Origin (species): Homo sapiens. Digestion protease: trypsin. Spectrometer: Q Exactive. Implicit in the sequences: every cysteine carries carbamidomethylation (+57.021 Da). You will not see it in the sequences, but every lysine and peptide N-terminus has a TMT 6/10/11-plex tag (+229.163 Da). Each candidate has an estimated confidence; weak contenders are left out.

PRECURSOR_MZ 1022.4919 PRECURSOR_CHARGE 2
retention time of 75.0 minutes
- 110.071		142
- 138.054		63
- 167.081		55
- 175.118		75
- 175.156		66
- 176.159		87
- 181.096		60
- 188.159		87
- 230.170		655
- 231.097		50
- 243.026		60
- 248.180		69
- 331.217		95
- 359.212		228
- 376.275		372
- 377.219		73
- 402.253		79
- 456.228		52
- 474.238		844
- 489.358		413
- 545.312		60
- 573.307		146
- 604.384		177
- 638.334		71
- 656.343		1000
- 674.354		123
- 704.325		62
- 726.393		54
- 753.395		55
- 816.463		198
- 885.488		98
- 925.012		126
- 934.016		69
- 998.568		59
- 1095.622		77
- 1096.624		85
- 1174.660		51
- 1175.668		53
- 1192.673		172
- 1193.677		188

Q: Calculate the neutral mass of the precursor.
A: 2042.969 Da [(m/z − 1.00728) × 2].

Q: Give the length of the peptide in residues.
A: 13 amino acid residues.

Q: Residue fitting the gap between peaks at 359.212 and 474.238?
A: That is a gap of 115.026, so it matches aspartate (D) (residue mass 115.027).

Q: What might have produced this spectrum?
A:
  EDVT(ph)PPLS(ph)PDDLK (prob. 0.99)

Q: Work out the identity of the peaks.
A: {"230.170": "whole tag", "331.217": "a(1)", "359.212": "b(1)", "376.275": "y(1)", "456.228": "b(2)-H2O", "474.238": "b(2)", "489.358": "y(2)", "545.312": "a(3)", "573.307": "b(3)", "604.384": "y(3)", "656.343": "b(4)-H3PO4", "753.395": "b(5)-H3PO4", "816.463": "y(5)", "885.488": "y(6)-H3PO4", "998.568": "y(7)-H3PO4", "1095.622": "y(8)-H3PO4", "1096.624": "y(8)-H3PO4 13C", "1192.673": "y(9)-H3PO4", "1193.677": "y(9)-H3PO4 13C"}

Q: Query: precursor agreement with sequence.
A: Error +3.5 ppm vs. calculated m/z 1022.4883.

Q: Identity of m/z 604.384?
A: The peak at m/z 604.384 belongs to y(3), i.e. the last 3 residues (DLK), charge 1+.

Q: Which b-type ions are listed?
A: b1, b2 and b3.

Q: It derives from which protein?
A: Microtubule cross-linking factor 1 (MTCL1, Q9Y4B5), residues 1414 to 1426.